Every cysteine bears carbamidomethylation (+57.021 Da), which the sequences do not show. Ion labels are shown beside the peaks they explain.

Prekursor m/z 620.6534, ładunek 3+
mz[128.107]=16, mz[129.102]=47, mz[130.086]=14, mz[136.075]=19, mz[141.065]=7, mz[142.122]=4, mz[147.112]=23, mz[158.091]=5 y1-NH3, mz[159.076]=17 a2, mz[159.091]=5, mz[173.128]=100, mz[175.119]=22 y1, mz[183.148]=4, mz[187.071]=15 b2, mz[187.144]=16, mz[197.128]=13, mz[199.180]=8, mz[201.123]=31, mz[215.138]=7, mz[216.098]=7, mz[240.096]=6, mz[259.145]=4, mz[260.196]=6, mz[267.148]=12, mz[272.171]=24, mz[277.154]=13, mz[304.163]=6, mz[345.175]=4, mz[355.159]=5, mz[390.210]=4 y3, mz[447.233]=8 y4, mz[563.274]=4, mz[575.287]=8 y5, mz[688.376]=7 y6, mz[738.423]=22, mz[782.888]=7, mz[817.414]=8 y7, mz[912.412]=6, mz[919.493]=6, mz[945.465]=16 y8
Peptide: GESSLEALKQELQGSQR
P(correct): 0.99
Alternative assignments: n/a
Modified residues: none; Calculated mass: 1858.9385 Da; Error: -0.1 ppm; Intensity explained: 20%; Bond coverage: 8 of 16; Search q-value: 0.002; Taxon: Mus musculus; Measured neutral mass: 1858.938 Da

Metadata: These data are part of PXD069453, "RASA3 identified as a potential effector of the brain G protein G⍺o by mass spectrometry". Species sampled: Mus musculus. Conditions of this sample: material: whole brain lysate immunoprecipitate; treatment: control IgG IP; extract: gel plug in-gel tryptic digest. Proteins were subjected to digestion with trypsin. Mass spectrometer used: Q Exactive Plus.